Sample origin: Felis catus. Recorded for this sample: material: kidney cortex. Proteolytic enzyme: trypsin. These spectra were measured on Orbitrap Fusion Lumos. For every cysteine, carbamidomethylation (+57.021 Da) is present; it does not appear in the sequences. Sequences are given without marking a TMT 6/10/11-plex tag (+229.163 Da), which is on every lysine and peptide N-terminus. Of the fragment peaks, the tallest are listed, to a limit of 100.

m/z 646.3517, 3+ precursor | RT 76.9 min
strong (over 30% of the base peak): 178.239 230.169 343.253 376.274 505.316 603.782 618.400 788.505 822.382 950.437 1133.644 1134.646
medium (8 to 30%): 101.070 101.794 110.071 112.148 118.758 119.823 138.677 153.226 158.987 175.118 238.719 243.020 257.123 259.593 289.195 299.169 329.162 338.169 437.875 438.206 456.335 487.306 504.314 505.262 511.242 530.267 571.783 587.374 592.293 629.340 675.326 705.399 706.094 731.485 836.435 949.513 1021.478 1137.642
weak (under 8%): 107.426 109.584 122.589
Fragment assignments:
mz,ion
376.274,y1
505.316,y2
618.400,y3
731.485,y4
788.505,y5
505.262,b3
592.293,b4
822.382,b6
950.437,b7
1021.478,b8
487.306,y2-H2O
629.340,b5-CH4SO
675.326,b5-H2O
257.123,int. AQG
299.169,int. QGL
101.070,Imm-Q
230.169,tag ion
Proposed peptide: AGM[Oxidation]STEQAQGLLEK (99%)
Elemental formula: C76[13C]8H143N19[15N]2O28S
Calculated monoisotopic mass: 1936.0341 Da
Precursor error: -0.4 ppm
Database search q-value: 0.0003
Organism: Felis catus
Precursor neutral mass: 1936.033 Da
Residues whose order the peaks leave open: A1-M3, T5-E6